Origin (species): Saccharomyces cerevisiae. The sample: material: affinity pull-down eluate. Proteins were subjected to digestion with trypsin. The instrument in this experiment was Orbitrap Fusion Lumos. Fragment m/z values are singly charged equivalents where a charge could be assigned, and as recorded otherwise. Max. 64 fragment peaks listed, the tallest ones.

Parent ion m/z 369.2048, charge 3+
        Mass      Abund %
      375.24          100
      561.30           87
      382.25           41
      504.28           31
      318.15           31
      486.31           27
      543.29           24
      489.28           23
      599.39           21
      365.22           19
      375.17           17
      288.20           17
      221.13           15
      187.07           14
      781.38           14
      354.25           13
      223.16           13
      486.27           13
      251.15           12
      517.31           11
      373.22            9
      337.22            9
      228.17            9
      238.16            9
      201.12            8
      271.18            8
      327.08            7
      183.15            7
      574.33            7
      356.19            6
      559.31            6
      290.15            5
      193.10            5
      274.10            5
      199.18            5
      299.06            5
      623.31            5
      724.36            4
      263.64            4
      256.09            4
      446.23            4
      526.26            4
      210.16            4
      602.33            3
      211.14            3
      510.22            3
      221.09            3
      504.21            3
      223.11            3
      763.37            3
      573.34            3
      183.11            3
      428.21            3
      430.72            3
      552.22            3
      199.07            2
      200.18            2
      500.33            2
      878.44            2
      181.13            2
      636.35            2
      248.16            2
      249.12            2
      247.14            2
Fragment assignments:
183.11: b(4)-NH3++
187.07: int GE
193.10: int GY-CO
200.18: a(2)
201.12: int SI
210.16: b(2)-H2O
211.14: b(2)-NH3
221.09: int GY
228.17: b(2)
256.09: int GES-H2O
271.18: y(2)-NH3
274.10: int GES
288.20: y(2)
318.15: int PGY
354.25: a(4)
365.22: b(4)-NH3
375.17: int PGYG
375.24: y(3)
382.25: b(4)
430.72: y(8)-H2O++
486.27: y(4)-H2O
504.21: int PGYGE
504.28: y(4)
543.29: y(5)-H2O
561.30: y(5)
574.33: a(6)
602.33: b(6)
724.36: y(6)
763.37: y(7)-H2O
781.38: y(7)
878.44: y(8)
Suggested sequence: KVPGYGESIR
Estimated confidence: confident, 99%
Modifications: none
Bond coverage: 7 of 9
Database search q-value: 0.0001
Protein match: Ribosome biogenesis protein ERB1 (ERB1, Q04660)
Protein positions: 376-385
Taxon: Saccharomyces cerevisiae
Neutral mass: 1104.593 Da